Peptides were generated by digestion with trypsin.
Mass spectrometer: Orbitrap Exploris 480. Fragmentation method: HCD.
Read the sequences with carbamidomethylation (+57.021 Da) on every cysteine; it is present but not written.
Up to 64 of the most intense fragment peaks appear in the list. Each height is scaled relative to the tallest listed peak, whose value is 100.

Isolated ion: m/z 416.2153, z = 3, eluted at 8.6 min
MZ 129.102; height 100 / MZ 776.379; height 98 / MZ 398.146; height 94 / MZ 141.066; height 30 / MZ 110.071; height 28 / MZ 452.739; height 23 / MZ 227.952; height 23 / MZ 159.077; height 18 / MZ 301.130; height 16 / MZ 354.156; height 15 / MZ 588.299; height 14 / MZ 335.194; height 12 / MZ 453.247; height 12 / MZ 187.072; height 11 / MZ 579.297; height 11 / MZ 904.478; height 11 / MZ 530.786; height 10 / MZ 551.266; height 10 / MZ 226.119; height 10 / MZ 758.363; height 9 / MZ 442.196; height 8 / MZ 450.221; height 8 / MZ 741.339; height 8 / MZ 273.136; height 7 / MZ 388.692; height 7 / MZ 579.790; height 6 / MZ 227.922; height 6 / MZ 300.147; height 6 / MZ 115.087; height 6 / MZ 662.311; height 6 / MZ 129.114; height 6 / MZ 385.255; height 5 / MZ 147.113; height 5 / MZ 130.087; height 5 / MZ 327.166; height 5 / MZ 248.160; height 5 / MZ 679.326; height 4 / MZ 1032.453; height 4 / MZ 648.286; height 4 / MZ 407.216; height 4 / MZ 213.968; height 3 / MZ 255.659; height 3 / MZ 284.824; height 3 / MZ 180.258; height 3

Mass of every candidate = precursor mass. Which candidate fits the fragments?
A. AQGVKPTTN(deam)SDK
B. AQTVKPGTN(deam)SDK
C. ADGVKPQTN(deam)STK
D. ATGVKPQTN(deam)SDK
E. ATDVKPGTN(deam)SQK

Selected: C, ADGVKPQTN(deam)STK. b and y ion matches: 2 for A, 2 for B, 13 for C, 2 for D and 2 for E.

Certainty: 99%
Peak labels: 129.102: y1-H2O+; 130.087: y1-NH3+; 147.113: y1+; 159.077: a2+; 187.072: b2+; 226.119: internal-PQ; 248.160: y2+; 327.166: internal-PQT; 335.194: y3+; 388.692: y7++; 442.196: internal-PQTN(deam); 450.221: y4+; 452.739: y8++; 453.247: b5-H2O+; 530.786: y10++; 551.266: y5+; 579.297: y11-H2O++; 579.790: y11-NH3++; 588.299: y11++; 679.326: y6+; 758.363: y7-H2O+; 776.379: y7+; 904.478: y8+